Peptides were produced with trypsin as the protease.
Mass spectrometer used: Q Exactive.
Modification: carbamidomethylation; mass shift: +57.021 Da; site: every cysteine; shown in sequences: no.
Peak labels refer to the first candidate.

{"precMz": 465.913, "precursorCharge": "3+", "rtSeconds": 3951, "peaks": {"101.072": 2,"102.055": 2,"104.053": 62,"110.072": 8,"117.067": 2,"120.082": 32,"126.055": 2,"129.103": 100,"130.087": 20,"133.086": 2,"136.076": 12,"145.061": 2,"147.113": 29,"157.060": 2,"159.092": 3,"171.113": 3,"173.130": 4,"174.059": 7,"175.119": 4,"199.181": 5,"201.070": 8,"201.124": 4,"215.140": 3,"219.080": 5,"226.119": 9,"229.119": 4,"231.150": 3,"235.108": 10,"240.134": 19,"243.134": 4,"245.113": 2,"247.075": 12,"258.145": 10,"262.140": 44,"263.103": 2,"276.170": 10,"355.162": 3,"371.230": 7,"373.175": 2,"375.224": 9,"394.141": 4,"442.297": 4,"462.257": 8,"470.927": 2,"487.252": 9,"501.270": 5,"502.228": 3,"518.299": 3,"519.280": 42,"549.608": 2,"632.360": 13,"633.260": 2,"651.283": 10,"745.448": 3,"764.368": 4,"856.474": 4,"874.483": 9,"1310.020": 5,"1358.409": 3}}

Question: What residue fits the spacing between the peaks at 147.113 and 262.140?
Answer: Gap 115.027: aspartate (D), residue mass 115.027.

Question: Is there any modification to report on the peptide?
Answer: The answer is no.

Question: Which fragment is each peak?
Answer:
ion	m/z
y1+ +K	147.11
y2+ +D	262.14
y3+ +L	375.22
y4+ +S	462.26
y5+ +G	519.28
y6+ +I	632.36
y7+ +L	745.45
y8+ +E	874.48
b2+ +MD	247.08
b3+ +F	394.14
b5+ +KE	651.28
b6+ +L	764.37
y1-H2O+	129.10
y1-NH3+	130.09
y2-NH3+	245.11
y5-H2O+	501.27
y8-H2O+	856.47
a2+	219.08
int. GS-CO	117.07
int. GS	145.06
int. IG	171.11
int. SL-CO	173.13
int. SL	201.12
int. EL-CO	215.14
int. LD	229.12
int. DF-CO	235.11
int. KE-H2O	240.13
int. EL	243.13
int. KE	258.15
int. DF	263.10
int. FK	276.17
int. KEL	371.23
int. GSLD	373.18
int. FKEL	518.30
imm(E)	102.06
imm(M)	104.05
imm(F)	120.08

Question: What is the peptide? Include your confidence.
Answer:
  MDFKELIGSLDK, probability 0.99

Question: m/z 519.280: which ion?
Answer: The peak at m/z 519.280 is y5+: the last 5 residues (GSLDK), charge 1+.